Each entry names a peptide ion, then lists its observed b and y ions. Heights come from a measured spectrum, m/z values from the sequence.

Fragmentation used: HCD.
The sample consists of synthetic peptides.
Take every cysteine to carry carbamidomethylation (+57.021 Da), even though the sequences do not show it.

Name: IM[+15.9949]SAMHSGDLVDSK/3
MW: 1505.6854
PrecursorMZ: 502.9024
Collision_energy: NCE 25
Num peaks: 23
147.113 6 y1
234.145 39 y2
261.127 17 b2
344.151 8 b6++
349.172 6 y3
387.667 4 b7++
448.240 3 y4
473.691 4 b9++
479.235 10 y9++
530.234 6 b10++
544.756 6 y10++
550.236 2 b5
561.324 4 y5
579.768 12 b11++
580.274 13 y11++
623.790 100 y12++
637.281 19 b12++
697.308 86 y13++
733.373 7 y7
820.405 16 y8
946.376 3 b9
957.464 4 y9
1059.460 3 b10

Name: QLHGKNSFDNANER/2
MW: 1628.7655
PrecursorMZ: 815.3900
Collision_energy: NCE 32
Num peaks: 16
175.119 16 y1
379.209 29 b3
418.204 6 y3
489.242 6 y4
597.779 4 y10++
603.284 49 y5
626.289 10 y11++
694.819 100 y12++
718.311 11 y6
751.361 11 y13++
865.380 11 y7
952.412 30 y8
1066.455 45 y9
1194.550 25 y10
1251.571 59 y11
1388.630 12 y12

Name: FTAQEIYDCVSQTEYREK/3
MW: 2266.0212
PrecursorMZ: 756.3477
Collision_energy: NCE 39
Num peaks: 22
147.113 15 y1
249.123 35 b2
276.155 3 y2
298.164 4 y4++
320.160 4 b3
432.257 16 y3
448.219 4 b4
577.262 6 b5
595.320 51 y4
650.304 7 y10++
690.346 7 b6
707.817 6 y11++
724.362 21 y5
789.349 4 y12++
825.410 41 y6
953.469 28 y7
1040.501 100 y8
1139.569 24 y9
1299.600 32 y10
1414.627 27 y11
1577.690 24 y12
1690.774 3 y13

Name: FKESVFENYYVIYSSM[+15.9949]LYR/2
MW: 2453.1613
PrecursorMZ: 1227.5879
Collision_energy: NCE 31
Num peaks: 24
175.119 53 y1
276.171 92 b2
338.182 20 y2
405.213 99 b3
451.266 13 y3
492.245 29 b4
591.314 100 b5
685.334 27 y5
738.382 38 b6
772.366 56 y6
867.425 34 b7
935.429 96 y7
981.468 51 b8
1048.513 98 y8
1144.531 35 b9
1147.582 68 y9
1307.594 16 b10
1310.645 68 y10
1406.663 24 b11
1473.708 36 y11
1519.747 13 b12
1587.751 39 y12
1716.794 21 y13
1863.862 28 y14

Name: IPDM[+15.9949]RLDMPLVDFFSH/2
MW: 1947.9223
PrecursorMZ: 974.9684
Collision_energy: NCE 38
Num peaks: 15
156.077 100 y1
211.144 6 b2
243.109 57 y2
390.177 12 y3
494.733 3 b8++
537.246 6 y4
543.260 7 b9++
599.802 3 b10++
652.273 6 y5
706.849 6 b12++
751.341 2 y6
857.419 8 b7
961.478 4 y8
988.459 7 b8
1412.691 5 b12

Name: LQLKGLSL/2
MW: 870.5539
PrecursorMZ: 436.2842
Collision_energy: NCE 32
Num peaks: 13
132.102 59 y1
219.134 55 y2
242.150 70 b2
332.218 3 y3
355.234 9 b3
370.737 21 b7++
389.239 4 y4
517.334 53 y5
540.350 18 b5
630.419 100 y6
653.434 9 b6
740.466 32 b7
758.477 22 y7

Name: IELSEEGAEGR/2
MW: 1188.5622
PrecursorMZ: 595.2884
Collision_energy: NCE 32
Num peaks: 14
175.119 3 y1
232.140 12 y2
243.134 100 b2
356.218 8 b3
361.183 5 y3
432.220 5 y4
443.250 2 b4
474.225 4 y9++
489.242 37 y5
618.284 33 y6
747.327 30 y7
834.359 87 y8
947.443 97 y9
1076.485 22 y10

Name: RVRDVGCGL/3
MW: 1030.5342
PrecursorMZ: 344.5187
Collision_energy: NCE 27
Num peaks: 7
132.102 16 y1
189.123 7 y2
264.156 22 b4++
313.690 3 b5++
342.201 15 b6++
422.216 36 b7++
450.727 100 b8++